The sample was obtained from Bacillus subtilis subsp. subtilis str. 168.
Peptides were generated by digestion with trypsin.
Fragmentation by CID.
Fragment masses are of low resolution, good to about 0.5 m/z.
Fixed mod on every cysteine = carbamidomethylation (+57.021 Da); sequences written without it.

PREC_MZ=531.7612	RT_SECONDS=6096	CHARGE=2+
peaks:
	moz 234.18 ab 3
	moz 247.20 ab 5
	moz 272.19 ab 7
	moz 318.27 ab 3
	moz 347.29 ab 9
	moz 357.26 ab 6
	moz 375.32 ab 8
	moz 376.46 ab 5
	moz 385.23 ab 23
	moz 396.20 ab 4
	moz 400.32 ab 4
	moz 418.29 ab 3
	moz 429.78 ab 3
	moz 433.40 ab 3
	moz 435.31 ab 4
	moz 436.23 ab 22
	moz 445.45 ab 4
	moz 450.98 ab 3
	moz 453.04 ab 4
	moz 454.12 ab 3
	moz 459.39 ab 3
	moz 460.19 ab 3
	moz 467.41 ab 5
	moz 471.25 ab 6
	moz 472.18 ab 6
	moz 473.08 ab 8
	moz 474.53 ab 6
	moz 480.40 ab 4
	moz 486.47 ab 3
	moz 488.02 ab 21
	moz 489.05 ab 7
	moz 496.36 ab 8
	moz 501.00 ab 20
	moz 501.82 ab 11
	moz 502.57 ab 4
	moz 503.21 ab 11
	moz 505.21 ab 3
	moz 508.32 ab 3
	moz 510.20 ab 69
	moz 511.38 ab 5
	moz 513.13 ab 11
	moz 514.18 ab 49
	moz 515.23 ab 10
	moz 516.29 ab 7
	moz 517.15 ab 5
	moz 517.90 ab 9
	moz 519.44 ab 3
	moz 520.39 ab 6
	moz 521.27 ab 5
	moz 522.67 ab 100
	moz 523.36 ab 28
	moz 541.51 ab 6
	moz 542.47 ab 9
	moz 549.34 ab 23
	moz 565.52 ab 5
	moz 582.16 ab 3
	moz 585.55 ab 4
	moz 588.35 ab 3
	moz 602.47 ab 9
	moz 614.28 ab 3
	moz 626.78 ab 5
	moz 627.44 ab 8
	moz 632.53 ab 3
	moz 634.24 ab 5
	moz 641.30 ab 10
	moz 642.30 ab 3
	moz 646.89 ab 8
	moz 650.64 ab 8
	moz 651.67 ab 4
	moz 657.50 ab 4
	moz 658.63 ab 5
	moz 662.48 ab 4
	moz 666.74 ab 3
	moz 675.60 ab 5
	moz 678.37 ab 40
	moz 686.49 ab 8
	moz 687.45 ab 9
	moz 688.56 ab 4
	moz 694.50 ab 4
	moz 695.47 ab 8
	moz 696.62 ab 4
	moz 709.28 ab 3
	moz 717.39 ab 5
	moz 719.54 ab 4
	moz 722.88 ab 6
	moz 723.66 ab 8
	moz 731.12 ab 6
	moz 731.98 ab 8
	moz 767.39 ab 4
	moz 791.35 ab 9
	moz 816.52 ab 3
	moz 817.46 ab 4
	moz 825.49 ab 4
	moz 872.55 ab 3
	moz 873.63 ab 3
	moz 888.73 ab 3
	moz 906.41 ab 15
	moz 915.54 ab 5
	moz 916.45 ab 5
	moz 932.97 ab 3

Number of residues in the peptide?
Residue count: 8.

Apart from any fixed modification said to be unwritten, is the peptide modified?
Yes, the following: carbamylation on the N-terminus.

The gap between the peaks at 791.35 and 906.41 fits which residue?
The two peaks differ by 115.06; this matches aspartate (D), residue mass 115.03.

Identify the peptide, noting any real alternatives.
[+43.0058]-LDLELCEK [90%]

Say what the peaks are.
272.19 (b2), 357.26 (a3), 385.23 (b3), 436.23 (y3), 514.18 (b4), 515.23 (b4 isotope), 522.67 (prec-H2O^2+), 549.34 (y4), 627.44 (b5), 678.37 (y5), 791.35 (y6), 906.41 (y7), 916.45 (b7)

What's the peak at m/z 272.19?
At m/z 272.19: b2, corresponding to the first 2 residues (LD), charge 1+.

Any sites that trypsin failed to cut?
Count: 0.

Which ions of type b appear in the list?
b2, b3, b4, b5 and b7.

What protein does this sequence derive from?
Inosose isomerase (iolI, P42419), residues 18 to 25.